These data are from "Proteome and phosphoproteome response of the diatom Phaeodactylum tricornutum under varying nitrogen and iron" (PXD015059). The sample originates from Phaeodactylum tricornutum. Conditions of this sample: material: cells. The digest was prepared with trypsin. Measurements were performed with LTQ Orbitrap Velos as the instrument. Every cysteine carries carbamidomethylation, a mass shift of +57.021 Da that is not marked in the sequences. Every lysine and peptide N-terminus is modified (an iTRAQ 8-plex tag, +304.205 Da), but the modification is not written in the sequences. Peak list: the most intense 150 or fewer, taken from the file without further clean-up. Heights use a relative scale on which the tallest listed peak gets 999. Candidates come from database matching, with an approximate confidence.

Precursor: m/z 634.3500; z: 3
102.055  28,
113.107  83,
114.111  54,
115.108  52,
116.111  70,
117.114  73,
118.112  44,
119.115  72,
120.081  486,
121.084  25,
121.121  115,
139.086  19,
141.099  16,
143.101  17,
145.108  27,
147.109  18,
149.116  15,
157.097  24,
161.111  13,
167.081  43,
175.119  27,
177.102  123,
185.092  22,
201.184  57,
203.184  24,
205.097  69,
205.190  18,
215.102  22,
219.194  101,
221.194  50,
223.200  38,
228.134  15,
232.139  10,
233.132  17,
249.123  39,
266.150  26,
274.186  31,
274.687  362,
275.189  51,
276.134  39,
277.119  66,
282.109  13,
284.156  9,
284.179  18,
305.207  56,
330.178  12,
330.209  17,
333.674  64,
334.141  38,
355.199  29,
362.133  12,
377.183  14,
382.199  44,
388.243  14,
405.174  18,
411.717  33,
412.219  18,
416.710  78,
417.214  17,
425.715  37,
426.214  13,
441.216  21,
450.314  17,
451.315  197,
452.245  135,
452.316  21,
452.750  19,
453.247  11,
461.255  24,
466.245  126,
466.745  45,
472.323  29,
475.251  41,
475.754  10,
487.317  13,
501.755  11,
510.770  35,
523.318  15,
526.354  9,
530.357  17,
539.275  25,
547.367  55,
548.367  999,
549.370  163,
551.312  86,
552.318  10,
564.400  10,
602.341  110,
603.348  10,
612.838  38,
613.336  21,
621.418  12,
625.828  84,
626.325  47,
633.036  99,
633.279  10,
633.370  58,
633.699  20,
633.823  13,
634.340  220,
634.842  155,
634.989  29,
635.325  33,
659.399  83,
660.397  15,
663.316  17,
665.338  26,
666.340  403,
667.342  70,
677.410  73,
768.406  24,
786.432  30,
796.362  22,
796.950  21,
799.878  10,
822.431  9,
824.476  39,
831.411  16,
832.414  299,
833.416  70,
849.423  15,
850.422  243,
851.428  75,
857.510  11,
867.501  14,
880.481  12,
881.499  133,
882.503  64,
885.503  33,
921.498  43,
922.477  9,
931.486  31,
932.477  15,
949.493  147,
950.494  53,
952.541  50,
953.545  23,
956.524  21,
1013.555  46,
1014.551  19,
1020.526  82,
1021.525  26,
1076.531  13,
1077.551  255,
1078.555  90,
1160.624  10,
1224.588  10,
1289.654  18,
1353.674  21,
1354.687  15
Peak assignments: 548.367 y2, 666.340 b3, 274.687 y2^2, 832.414 b5-H2O, 1077.551 b8, 850.422 b5, 634.340 precursor^3, 451.315 y1, 549.370 y2+i, 949.493 b6, 452.245 b1, 881.499 y5, 177.102 internal-GF-CO, 121.121 tag reporter, 602.341 b3-CH4SO, 1078.555 b8+i, 551.312 b2, 659.399 y3-H2O, 113.107 tag reporter, 1020.526 b7, 851.428 b5+i, 677.410 y3, 117.114 tag reporter, 119.115 tag reporter, 667.342 b3+i, 833.416 b5-H2O+i, 116.111 tag reporter, 205.097 internal-GF, 277.119 internal-FQ(+0.98), 882.503 y5+i, 114.111 tag reporter, 950.494 b6+i, 115.108 tag reporter, 275.189 y2^2+i, 952.541 y6, 1013.555 b8-CH4SO, 118.112 tag reporter, 921.498 a6, 167.081 internal-PS-H2O, 276.134 internal-AGF, 824.476 y4, 249.123 internal-FQ(+0.98)-CO, 931.486 b6-H2O, 266.150 internal-PSV-H2O, 1021.525 b7+i, 157.097 internal-PS-CO, 953.545 y6+i, 185.092 internal-PS, 215.102 internal-VD, 452.316 y1+i, 956.524 b7-CH4SO, 1014.551 b8-CH4SO+i, 405.174 internal-AGFQ(+0.98), 412.219 internal-PSVAG, 1289.654 b10-CH4SO, 530.357 y2-H2O, 523.318 a2, 660.397 y3-H2O+i, 228.134 internal-VAG, 487.317 b2-CH4SO, 453.247 b1+i, 552.318 b2+i, 1160.624 b9-CH4SO, 603.348 b3-CH4SO+i, 822.431 a5, 284.156 internal-PSV
Ranking:
- M(+15.99)VDPSVAGFQ(+0.98)PK (very high)
Bond coverage: 10 of 11
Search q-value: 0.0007
From protein: Carbamoyl phosphate synthase arginine-specific large chain (PHATRDRAFT_24195, B7GEG8)
Organism: Phaeodactylum tricornutum
Stretches of unproven order: P4-S5